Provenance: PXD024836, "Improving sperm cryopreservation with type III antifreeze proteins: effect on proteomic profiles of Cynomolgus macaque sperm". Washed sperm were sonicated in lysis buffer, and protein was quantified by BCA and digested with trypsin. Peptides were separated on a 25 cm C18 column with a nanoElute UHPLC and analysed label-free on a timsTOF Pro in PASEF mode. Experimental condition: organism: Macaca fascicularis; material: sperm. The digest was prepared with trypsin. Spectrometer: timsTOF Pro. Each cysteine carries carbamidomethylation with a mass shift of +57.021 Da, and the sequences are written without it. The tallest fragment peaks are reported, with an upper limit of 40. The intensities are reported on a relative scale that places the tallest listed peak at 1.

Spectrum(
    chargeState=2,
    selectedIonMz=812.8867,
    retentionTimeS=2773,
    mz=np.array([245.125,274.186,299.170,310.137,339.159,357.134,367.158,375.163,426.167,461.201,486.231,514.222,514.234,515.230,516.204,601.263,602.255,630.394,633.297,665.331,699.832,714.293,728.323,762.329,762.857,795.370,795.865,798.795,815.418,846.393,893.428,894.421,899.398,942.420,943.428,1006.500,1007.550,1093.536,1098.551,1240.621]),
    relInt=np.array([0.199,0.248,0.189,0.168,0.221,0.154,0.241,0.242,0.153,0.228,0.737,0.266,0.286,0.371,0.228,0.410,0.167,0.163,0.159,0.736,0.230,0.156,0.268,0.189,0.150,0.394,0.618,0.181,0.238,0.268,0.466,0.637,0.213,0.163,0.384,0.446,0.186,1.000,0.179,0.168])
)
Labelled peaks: 274.186 = y2; 665.331 = y5; 893.428 = y7; 1006.500 = y8; 1093.536 = y9; 1240.621 = y10; 699.832 = y12^2+; 846.393 = b8; 310.137 = b3-H2O; 367.158 = b4-H2O; 514.234 = b5-H2O; 601.263 = b6-H2O; 942.420 = b9-H2O; 943.428 = b9-NH3
Sequence: EPTGFSLNNPMYVR (confident, 99%)
Modified residues: none; Theoretical neutral mass: 1623.7715 Da; Precursor mass error: -7.8 ppm; Backbone bonds with an ion: 8 of 13; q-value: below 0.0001